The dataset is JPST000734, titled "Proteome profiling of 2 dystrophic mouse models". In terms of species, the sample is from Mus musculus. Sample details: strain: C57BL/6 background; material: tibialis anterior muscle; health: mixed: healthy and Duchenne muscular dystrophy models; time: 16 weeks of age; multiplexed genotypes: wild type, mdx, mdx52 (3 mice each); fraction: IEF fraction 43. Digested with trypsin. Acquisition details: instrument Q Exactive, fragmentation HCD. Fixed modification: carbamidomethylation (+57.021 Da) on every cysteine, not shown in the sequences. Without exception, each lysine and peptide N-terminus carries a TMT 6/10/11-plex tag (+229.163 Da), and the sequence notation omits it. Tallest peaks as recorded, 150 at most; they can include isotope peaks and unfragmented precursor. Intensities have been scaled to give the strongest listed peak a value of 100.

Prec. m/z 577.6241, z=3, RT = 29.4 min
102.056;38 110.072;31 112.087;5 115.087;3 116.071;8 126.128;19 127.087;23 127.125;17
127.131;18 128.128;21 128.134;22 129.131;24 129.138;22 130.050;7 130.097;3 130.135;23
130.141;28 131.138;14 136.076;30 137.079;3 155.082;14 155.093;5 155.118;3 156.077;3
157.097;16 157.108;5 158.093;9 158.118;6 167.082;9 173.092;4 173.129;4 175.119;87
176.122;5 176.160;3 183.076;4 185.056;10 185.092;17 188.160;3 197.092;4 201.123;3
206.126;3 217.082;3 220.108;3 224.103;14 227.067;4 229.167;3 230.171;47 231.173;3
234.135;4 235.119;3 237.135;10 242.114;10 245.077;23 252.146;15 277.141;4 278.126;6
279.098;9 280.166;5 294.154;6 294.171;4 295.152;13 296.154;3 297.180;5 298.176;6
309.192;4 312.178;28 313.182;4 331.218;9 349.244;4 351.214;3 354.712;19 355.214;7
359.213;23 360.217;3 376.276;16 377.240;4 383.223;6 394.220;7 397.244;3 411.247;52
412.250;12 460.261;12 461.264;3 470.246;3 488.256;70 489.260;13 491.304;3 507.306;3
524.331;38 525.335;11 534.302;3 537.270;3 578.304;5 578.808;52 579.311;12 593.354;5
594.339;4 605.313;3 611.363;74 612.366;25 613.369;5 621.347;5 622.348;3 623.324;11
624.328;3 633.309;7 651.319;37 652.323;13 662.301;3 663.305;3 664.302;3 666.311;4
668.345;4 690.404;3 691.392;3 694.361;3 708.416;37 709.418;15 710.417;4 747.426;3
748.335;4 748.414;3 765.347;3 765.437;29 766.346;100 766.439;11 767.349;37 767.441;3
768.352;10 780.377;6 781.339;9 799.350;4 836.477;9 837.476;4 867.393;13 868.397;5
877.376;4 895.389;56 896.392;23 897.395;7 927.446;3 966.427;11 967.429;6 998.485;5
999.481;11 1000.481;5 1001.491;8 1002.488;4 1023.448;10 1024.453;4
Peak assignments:
y1+ 175.119
y2+ 312.178
y3+ 411.247
y3++ 206.126
y4+ 524.331
y5+ 611.363
y6+ 708.416
y6++ 354.712
y7+ 765.437
y7++ 383.223
y8+ 836.477
b1+ 359.213
b2+ 488.256
b3+ 651.319
b4+ 766.346
b5+ 895.389
b6+ 966.427
b7+ 1023.448
y1-H2O+ 157.108
y1-NH3+ 158.093
y2-NH3+ 295.152
y3-NH3+ 394.220
y4-NH3+ 507.306
y5-H2O+ 593.354
y5-NH3+ 594.339
y5-H2O++ 297.180
y6-H2O+ 690.404
y6-NH3+ 691.392
y7-H2O+ 747.426
y7-NH3+ 748.414
b2-H2O+ 470.246
b3-H2O+ 633.309
b4-H2O+ 748.335
b5-H2O+ 877.376
a1+ 331.218
a2+ 460.261
a3+ 623.324
a5+ 867.393
int(GP-CO) 127.087
int(GP) 155.082
int(PS-CO) 157.097
int(PS-H2O) 167.082
int(SI-CO) 173.129
int(PS) 185.092
int(SI) 201.123
int(DE-CO) 217.082
int(GPS-H2O) 224.103
int(DE-H2O) 227.067
int(VH) 237.135
int(GPS) 242.114
int(DE) 245.077
int(YD) 279.098
int(PSI-H2O) 280.166
int(PSI) 298.176
int(PSIV) 397.244
int(PSIVH) 534.302
imm E 102.056
imm H 110.072
imm R-NH3 112.087
imm Y 136.076
cleaved tag 230.171
tag reporter 126.128
tag reporter 127.125
tag reporter 127.131
tag reporter 128.128
tag reporter 128.134
tag reporter 129.131
tag reporter 129.138
tag reporter 130.135
tag reporter 130.141
tag reporter 131.138
imm Y isotope 137.079
y1+ isotope 176.122
cleaved tag isotope 231.173
y2-NH3+ isotope 296.154
y2+ isotope 313.182
y6++ isotope 355.214
b1+ isotope 360.217
y3+ isotope 412.250
a2+ isotope 461.264
b2+ isotope 489.260
y4+ isotope 525.335
y5+ isotope 612.366
y5+ 2nd isotope 613.369
a3+ isotope 624.328
b3+ isotope 652.323
y6+ isotope 709.418
y6+ 2nd isotope 710.417
y7+ isotope 766.439
b4+ isotope 767.349
y7+ 2nd isotope 767.441
b4+ 2nd isotope 768.352
y8+ isotope 837.476
a5+ isotope 868.397
b5+ isotope 896.392
b5+ 2nd isotope 897.395
b6+ isotope 967.429
b7+ isotope 1024.453
Leading candidate: Q(deam)EYDEAGPSIVHR (0.99)
Modified residues: deamidation on Q1 | Bonds covered: 12 of 12 | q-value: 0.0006 | Measured neutral mass: 1729.850 Da